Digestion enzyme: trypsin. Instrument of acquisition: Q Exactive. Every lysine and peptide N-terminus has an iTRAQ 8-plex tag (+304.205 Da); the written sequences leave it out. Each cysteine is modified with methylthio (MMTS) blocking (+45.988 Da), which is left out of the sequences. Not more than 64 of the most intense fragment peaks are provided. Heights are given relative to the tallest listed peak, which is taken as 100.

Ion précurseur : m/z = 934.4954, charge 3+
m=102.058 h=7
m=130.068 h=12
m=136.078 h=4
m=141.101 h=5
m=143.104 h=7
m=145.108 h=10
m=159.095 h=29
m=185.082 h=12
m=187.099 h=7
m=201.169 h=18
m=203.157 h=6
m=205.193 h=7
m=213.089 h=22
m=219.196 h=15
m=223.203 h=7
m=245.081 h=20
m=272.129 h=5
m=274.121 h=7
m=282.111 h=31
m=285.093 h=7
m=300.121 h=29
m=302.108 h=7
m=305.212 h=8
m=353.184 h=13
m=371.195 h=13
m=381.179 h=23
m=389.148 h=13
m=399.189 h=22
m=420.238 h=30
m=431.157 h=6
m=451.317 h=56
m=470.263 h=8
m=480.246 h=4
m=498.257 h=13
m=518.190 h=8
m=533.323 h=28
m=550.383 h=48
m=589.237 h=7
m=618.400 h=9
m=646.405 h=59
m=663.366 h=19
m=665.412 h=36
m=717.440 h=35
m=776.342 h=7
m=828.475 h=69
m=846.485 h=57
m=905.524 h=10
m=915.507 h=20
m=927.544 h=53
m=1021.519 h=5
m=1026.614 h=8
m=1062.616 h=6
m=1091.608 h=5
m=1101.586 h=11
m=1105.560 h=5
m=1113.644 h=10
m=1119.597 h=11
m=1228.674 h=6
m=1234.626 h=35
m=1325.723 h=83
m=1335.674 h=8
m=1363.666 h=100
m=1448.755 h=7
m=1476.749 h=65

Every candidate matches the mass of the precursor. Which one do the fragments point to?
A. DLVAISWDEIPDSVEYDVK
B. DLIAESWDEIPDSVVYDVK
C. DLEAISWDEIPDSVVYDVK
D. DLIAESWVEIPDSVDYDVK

DLIAESWDEIPDSVVYDVK, choice B. Per candidate, the matched b and y ions number 6 for A, 19 for B, 17 for C and 10 for D.

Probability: 99%
Fragment assignments: 136.078 = immonium Y; 305.212 = cleaved tag; 389.148 = int(SWD); 399.189 = int(PDSV); 420.238 = b1; 431.157 = int(WDE); 451.317 = y1; 498.257 = int(PDSVV); 518.190 = int(ESWD); 533.323 = b2; 550.383 = y2; 646.405 = b3; 663.366 = y9²⁺; 665.412 = y3; 717.440 = b4; 828.475 = y4; 846.485 = b5; 915.507 = b6-H2O; 927.544 = y5; 1026.614 = y6; 1091.608 = a7; 1101.586 = b7-H2O; 1113.644 = y7; 1119.597 = b7; 1228.674 = y8; 1234.626 = b8; 1325.723 = y9; 1335.674 = a9; 1363.666 = b9; 1448.755 = a10; 1476.749 = b10